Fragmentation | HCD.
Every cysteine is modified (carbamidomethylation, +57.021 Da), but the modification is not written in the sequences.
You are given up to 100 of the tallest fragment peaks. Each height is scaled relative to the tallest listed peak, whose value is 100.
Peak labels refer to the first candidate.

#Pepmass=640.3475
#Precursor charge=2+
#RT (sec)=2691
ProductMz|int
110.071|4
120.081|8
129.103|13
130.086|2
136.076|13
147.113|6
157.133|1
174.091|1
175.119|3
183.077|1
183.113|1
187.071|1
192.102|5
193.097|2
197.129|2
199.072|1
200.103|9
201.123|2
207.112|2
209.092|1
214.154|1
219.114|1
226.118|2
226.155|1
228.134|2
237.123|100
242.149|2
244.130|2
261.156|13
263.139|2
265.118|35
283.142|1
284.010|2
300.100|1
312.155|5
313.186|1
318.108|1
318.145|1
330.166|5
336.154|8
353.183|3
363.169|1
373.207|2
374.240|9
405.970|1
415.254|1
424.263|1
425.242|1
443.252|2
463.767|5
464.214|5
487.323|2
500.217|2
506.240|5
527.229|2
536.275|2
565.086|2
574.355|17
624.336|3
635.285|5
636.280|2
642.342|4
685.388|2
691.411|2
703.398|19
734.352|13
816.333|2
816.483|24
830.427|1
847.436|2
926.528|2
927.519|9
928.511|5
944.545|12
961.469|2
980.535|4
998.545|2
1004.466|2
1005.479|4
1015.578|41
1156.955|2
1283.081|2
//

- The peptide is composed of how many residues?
  Residues: 11.

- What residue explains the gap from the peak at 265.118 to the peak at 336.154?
  The residue mass of alanine (A) is 71.037, which matches the gap of 71.036.

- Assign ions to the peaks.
  147.113 (y1 +K) | 261.156 (y2 +N) | 374.240 (y3 +I) | 487.323 (y4 +L) | 574.355 (y5 +S) | 703.398 (y6 +E) | 816.483 (y7 +L) | 944.545 (y8 +Q) | 1015.578 (y9 +A) | 265.118 (b2 +TY) | 336.154 (b3 +A) | 464.214 (b4 +Q) | 129.103 (y1-18) | 130.086 (y1-17) | 244.130 (y2-17) | 685.388 (y6-18) | 926.528 (y8-18) | 927.519 (y8-17) | 463.767 (y8-18^2) | 998.545 (y9-17) | 318.145 (b3-18) | 237.123 (a2) | 183.113 (internal SL-18) | 200.103 (internal AQ) | 201.123 (internal SL) | 214.154 (internal QL-28) | 228.134 (internal IN) | 242.149 (internal QL) | 312.155 (internal LES-18) | 313.186 (internal AQL) | 330.166 (internal LES) | 363.169 (internal YAQ) | 443.252 (internal LESL) | 136.076 (immonium Y)

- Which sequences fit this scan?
  TYAQLESLINK - high

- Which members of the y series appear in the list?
  y1, y2, y3, y4, y5, y6, y7, y8 and y9.

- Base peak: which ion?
  At m/z 237.123 the ion is a2, which denotes the first 2 residues (TY), charge 1+, minus CO.